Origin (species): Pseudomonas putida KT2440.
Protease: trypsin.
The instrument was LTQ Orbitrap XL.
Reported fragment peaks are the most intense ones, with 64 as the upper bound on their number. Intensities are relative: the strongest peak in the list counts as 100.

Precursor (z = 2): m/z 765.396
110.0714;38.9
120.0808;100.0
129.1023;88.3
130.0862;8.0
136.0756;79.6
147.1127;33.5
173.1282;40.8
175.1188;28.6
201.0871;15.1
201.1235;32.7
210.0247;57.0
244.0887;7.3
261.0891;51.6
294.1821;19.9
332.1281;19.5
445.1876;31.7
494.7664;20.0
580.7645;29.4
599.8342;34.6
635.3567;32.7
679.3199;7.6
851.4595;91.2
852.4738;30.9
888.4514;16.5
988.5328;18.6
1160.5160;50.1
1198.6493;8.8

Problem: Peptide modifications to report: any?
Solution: No, none.

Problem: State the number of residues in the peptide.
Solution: It has 13 residues.

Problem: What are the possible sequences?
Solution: MEAPIHPFAELFK (confidence 99%)

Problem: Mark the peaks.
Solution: y1 (147.1127), y2 (294.1821), y7 (851.4595), y8 (988.5328), y8++ (494.7664), y10 (1198.6493), y10++ (599.8342), y11++ (635.3567), b2 (261.0891), b3 (332.1281), b6 (679.3199), y1-H2O (129.1023), y1-NH3 (130.0862), internal EA (201.0871), Imm-H (110.0714), Imm-F (120.0808)

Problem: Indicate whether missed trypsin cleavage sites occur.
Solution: No, none.

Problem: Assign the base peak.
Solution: The annotation at m/z 120.0808 is Imm-F, which stands for the immonium ion of phenylalanine.

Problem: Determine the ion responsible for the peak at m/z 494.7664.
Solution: What appears at m/z 494.7664 is y8++, namely the last 8 residues (HPFAELFK), charge 2+.

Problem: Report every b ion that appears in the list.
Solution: b2, b3 and b6.